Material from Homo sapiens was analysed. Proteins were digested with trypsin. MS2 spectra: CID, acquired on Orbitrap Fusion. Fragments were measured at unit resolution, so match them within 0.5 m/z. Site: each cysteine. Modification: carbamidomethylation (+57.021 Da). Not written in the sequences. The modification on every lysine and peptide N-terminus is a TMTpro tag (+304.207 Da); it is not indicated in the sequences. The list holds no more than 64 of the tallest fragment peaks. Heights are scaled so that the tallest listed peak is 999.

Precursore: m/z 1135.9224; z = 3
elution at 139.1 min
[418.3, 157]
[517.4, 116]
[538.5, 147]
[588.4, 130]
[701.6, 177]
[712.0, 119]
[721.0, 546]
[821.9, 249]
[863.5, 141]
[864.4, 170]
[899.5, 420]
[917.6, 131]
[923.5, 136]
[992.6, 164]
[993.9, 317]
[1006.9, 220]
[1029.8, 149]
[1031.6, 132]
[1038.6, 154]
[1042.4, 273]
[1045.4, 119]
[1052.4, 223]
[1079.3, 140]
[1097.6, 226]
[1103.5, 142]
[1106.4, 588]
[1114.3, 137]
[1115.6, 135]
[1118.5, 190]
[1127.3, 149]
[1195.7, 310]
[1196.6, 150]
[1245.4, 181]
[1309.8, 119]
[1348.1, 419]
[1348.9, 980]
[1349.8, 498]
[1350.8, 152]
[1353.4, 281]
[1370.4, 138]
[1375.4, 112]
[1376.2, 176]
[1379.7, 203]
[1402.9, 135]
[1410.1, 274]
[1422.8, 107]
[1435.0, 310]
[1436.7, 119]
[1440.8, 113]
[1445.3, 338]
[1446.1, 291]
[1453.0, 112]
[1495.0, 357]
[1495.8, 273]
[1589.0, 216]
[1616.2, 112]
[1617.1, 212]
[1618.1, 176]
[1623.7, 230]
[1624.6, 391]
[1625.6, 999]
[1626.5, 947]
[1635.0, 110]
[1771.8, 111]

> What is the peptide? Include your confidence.
LVALSEYDQVLVESDNENRMEESK (almost certain)

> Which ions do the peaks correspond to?
1106.4 -> y16^2, 721.0 -> y9^2, 899.5 -> b6-H2O, 1495.0 -> y23^2, 1445.3 -> y22^2, 1195.7 -> b8, 1435.0 -> b22^2, 1353.4 -> y20^2, 1410.1 -> y21^2, 1042.4 -> y15^2, 821.9 -> y11^2, 1245.4 -> y18^2, 701.6 -> b4, 992.6 -> y14^2, 418.3 -> b1, 1196.6 -> b8 M+1, 538.5 -> y2, 1370.4 -> b21^2, 1031.6 -> b16-H2O^2, 917.6 -> b6, 588.4 -> b3, 1309.8 -> y19^2, 517.4 -> b2, 1440.8 -> y9, 1771.8 -> y12, 1635.0 -> b12, 1422.8 -> b10

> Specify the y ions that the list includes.
y2, y9, y11, y12, y14, y15, y16, y18, y19, y20, y21, y22 and y23.